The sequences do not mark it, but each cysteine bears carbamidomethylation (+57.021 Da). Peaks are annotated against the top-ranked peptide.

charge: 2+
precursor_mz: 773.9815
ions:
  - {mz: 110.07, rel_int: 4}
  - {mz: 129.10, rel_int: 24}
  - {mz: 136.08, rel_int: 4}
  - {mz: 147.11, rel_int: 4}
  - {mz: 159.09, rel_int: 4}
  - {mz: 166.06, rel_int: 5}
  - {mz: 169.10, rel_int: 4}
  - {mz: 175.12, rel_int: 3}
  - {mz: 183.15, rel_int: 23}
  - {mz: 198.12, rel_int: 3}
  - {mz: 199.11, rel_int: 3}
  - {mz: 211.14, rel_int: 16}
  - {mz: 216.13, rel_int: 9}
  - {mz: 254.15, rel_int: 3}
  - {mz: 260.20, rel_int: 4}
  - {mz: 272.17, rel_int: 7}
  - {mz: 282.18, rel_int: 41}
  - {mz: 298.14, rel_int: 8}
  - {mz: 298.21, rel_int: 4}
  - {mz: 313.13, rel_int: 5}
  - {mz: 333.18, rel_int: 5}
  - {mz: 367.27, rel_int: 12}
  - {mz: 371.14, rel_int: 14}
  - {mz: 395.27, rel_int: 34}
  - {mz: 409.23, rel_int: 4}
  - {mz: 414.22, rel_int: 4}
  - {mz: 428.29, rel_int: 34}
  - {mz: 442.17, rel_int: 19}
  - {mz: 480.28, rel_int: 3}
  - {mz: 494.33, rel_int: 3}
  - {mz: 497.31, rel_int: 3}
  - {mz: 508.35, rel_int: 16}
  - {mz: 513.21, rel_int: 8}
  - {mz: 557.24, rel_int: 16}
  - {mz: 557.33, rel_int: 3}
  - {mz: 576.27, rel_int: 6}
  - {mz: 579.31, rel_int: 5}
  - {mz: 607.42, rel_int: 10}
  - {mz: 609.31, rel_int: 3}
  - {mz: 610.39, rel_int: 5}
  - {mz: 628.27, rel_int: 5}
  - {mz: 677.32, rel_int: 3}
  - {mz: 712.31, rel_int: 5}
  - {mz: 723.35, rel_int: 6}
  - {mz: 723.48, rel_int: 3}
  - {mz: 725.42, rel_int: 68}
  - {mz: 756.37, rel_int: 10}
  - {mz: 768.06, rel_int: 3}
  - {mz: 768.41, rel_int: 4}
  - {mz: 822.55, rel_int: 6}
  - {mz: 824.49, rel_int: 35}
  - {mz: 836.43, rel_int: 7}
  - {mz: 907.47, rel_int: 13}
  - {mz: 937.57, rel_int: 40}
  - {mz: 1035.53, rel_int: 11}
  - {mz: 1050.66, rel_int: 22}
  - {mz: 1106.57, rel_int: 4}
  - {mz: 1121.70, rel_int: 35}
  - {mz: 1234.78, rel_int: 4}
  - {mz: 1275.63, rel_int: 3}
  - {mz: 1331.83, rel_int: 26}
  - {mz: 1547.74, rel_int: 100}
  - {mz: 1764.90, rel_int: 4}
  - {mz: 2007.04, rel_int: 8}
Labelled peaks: y7 725.42, int. PIA 282.18, y9 937.57, y8 824.49, y11 1121.70, y4 428.29, int. PIAI 395.27, y13 1331.83, y1-18 129.10, y10 1050.66, int. PIAII 508.35, int. PIAIIV 607.42, b2 216.13, int. PAE 298.14, b8 822.55, int. PAEPAL 579.31, b6 610.39, y2 260.20, y12 1234.78, y1 147.11, b7 723.48, b2-18 198.12, b5-17 480.28, y5 557.33, b5 497.31, b2-17 199.11
Peptide call: SKPIAIIVPAEPALK - 0.99
Elemental formula: C73H127N17O19 | Monoisotopic mass: 1545.9494 Da | Explained intensity: 55% | Bonds covered: 11 of 14 | Source protein: AMP-dependent synthetase/ligase domain-containing protein (SMACR_01764, A0A8S9A0U6)

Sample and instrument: The sample is from Sordaria macrospora. Recorded for this sample: material: mycelium; medium: biomalt maize medium (BMM), liquid; time: 3 days growth; extract: anti-TagRFP-T pulldown, in-gel tryptic digest. The proteins had been digested by trypsin. Run on Q Exactive HF. The peak lists were processed by MaxQuant, which moves fragments of known charge to their 1+ m/z.